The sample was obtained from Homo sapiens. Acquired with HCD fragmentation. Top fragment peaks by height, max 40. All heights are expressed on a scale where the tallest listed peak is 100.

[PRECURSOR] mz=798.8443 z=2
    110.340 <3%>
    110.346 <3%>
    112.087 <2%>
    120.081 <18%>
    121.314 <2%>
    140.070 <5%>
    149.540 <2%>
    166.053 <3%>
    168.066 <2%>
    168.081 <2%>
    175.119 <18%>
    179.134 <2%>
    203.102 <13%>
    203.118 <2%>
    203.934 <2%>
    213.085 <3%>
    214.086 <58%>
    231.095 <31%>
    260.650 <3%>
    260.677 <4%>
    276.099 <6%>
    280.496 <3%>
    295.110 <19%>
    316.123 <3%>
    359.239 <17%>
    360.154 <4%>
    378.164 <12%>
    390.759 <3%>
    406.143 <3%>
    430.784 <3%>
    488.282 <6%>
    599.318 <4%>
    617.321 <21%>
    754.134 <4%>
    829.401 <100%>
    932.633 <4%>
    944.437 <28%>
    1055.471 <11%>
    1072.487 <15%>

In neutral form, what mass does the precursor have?
Using (m/z − 1.00728) × 2, the mass is 1595.674 Da.

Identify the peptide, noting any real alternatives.
TEFM[+15.9949]QDPDEEALR - 0.99

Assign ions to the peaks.
mz,ion
829.401,y7
231.095,b2
944.437,y8
617.321,y5
295.110,int. FM[+15.9949]
175.119,y1
120.081,imm. F
359.239,y3
1072.487,y9
203.102,a2
378.164,b3
1055.471,y9-NH3
276.099,int. M[+15.9949]Q
488.282,y4
360.154,b3-H2O
599.318,y5-H2O
213.085,b2-H2O
112.087,imm. R-NH3

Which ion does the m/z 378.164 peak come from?
Ion b3 is the peak at m/z 378.164: the first 3 residues (TEF), charge 1+.